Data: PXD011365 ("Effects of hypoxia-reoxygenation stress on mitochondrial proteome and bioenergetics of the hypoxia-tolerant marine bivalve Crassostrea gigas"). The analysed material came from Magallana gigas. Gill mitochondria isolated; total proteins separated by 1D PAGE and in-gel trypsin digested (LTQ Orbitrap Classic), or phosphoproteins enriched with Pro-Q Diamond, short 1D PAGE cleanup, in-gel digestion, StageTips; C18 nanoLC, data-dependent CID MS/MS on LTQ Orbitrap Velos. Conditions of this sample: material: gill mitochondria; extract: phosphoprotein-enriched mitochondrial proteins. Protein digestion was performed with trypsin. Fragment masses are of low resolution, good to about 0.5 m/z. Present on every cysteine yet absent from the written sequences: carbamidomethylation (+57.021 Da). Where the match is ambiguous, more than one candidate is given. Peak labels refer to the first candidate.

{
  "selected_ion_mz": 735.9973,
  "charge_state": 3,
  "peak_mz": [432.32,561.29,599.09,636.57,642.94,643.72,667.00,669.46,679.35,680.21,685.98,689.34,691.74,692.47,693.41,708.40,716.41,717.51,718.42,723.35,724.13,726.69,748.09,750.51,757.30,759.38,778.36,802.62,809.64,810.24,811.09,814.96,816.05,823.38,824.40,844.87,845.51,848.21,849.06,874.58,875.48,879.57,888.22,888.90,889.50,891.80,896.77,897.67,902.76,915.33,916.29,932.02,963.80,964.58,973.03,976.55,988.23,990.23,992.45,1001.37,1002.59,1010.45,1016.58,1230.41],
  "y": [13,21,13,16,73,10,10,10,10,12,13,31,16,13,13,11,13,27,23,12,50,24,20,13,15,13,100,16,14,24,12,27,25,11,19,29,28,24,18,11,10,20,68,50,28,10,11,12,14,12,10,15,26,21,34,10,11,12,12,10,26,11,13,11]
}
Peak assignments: 432.32 (y4), 561.29 (y5), 689.34 (y6), 802.62 (y7), 889.50 (y8), 976.55 (y9), 599.09 (y11(2+)), 757.30 (y14(2+)), 888.90 (y16(2+)), 1002.59 (y18(2+)), 693.41 (b6), 824.40 (b7), 1010.45 (b9), 1230.41 (b11), 759.38 (b14(2+)), 823.38 (b15(2+)), 973.03 (b18(2+)), 1016.58 (b19(2+)), 992.45 (b9-18)
Assignment: AMDLFDMGEGYSSLQEGLSR (confidence 0.99)
Modified residues: none; Elemental formula: C93H144N24O34S2; Mass error: -0.8 ppm; Cleavages seen: 13 of 19; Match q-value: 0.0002; Residues whose order the peaks leave open: A1-M2, D3-L4, F5-D6, G8-E9, G10-Y11, G17-L18